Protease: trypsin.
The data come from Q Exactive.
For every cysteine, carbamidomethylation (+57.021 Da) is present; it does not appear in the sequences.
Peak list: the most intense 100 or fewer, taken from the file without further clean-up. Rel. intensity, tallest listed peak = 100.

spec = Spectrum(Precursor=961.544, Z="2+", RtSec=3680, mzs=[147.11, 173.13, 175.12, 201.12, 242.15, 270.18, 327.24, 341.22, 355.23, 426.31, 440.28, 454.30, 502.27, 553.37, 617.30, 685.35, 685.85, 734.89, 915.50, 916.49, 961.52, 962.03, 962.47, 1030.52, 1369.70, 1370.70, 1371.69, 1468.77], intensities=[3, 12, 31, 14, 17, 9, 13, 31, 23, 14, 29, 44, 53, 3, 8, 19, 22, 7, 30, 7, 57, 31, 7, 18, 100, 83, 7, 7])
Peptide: AIGLVVPELN[Deamidated]GKLDGAAQR
Match probability: 0.99
Monoisotopic mass: 1921.0633 Da
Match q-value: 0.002
Precursor neutral mass: 1921.073 Da
Order not fixed by the main ion series: A1-G3, P7-L9, G11-L13, G15-Q18
Peak assignments:
ion	m/z
y1	175.12
y5	502.27
y6	617.30
y9	915.50
y10	1030.52
y13	1369.70
y13^2	685.35
y14	1468.77
y14^2	734.89
b3	242.15
b4	355.23
b5	454.30
b6	553.37
a4	327.24
a5	426.31
internal GLV	270.18
y13^2 isotope	685.85
y9 isotope	916.49
y13 isotope	1370.70